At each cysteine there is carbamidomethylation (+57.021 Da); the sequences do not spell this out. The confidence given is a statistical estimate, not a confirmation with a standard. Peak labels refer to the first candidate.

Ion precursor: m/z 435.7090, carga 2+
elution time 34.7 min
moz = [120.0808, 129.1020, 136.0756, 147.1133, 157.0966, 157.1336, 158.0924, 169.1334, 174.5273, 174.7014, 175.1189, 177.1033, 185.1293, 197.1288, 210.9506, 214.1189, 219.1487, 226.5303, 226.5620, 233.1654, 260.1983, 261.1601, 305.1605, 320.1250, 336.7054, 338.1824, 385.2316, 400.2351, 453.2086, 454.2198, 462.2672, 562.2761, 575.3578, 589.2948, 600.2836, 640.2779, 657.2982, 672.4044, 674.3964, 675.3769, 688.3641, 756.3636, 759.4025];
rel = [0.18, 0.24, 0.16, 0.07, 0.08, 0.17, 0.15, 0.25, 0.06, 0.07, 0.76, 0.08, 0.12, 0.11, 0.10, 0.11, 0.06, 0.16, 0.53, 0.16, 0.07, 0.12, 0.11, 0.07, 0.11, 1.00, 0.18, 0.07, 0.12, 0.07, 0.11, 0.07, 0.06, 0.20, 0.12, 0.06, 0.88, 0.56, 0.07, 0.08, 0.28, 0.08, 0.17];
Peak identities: y1 +R 175.1189; y2 +Y 338.1824; y3 +D 453.2086; y4 +F 600.2836; y5 +G 657.2982; y6 +V 756.3636; b3 +GGV 214.1189; y1-17 158.0924; y5-17 640.2779; internal-GV-28 129.1020; internal-GV 157.0966; internal-GFD 320.1250; F immonium 120.0808; Y immonium 136.0756
ID: GGVGFDYR
Conf.: 0.99
Mods: none | Chemical formula: C39H55N11O12 | Monoisotopic mass: 869.4032 Da | Share of listed intensity explained: 48% | Cleavages seen: 6 of 7 | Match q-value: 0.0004 | Stretches of unproven order: none

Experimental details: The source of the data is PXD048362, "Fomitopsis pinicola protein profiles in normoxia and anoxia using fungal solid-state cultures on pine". Organism of origin: Fomitopsis pinicola. The sample was digested using trypsin. The mass spectrometer used for acquisition was Orbitrap Exploris 480.